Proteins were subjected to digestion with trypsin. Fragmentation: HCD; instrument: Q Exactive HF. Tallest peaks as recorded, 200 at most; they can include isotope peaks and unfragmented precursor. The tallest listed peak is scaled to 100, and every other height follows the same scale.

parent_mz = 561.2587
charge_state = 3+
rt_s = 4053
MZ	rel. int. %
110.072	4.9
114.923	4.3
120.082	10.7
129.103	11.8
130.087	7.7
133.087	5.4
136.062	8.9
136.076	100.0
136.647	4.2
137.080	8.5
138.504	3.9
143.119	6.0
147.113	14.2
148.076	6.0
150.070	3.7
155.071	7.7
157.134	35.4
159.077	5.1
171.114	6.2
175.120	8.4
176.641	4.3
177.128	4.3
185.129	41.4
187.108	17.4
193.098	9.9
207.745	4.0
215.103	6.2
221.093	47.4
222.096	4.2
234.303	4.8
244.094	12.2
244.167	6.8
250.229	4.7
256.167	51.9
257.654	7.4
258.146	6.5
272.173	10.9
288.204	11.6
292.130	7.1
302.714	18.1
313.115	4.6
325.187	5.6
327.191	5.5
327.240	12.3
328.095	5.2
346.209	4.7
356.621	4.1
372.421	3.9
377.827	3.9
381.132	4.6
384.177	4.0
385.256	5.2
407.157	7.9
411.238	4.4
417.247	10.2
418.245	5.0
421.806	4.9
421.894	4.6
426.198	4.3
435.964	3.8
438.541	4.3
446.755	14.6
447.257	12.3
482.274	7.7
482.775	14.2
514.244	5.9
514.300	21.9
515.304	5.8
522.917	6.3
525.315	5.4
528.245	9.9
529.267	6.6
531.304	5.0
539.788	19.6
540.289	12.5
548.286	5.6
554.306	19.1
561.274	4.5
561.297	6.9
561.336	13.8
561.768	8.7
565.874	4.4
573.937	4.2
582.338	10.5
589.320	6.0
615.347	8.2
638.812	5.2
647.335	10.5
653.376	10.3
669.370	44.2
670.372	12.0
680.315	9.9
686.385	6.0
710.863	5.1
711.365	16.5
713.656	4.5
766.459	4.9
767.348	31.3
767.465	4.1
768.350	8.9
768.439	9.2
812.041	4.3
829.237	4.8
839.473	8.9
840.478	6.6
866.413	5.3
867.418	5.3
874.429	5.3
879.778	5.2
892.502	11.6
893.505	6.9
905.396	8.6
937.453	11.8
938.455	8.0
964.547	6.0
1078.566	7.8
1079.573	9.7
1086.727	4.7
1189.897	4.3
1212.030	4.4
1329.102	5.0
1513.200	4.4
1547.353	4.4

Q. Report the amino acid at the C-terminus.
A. K, lysine.

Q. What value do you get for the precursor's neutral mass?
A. Multiplying (m/z − 1.00728) by 3 gives a neutral mass of 1680.754 Da.

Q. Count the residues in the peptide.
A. Residue count: 16.

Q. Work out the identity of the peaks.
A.
110.072 → imm(H)
129.103 → y1-H2O
130.087 → y1-NH3
136.076 → imm(Y)
137.080 → imm(Y) isotope
147.113 → y1
193.098 → a2
221.093 → b2
222.096 → b2 isotope
244.094 → int(GAD)
258.146 → y2-NH3
292.130 → b3
327.191 → y6++
346.209 → y3
407.157 → b4
417.247 → y4
418.245 → y8-H3PO4++
446.755 → y9-H3PO4++
447.257 → y9-H3PO4++ isotope
482.274 → y10-H3PO4++
539.788 → y11-H3PO4++
540.289 → y11-H3PO4++ isotope
554.306 → y5
589.320 → y12-H3PO4++
653.376 → y6
710.863 → y15-H3PO4++
766.459 → y7
767.465 → y7 isotope
892.502 → y9-H3PO4
893.505 → y9-H3PO4 isotope
1078.566 → y11-H3PO4
1079.573 → y11-H3PO4 isotope

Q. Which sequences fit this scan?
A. {"YGADVDAGS[+79.9663]IVHAAQK": 0.99}

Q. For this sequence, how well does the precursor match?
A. Theoretical m/z = 561.2576, thus error = +2.0 ppm.

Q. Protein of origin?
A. Protein phosphatase 1 regulatory subunit 29 (ELFN2, Q5R3F8), residues 443 to 458.

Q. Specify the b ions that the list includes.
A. b2, b3 and b4.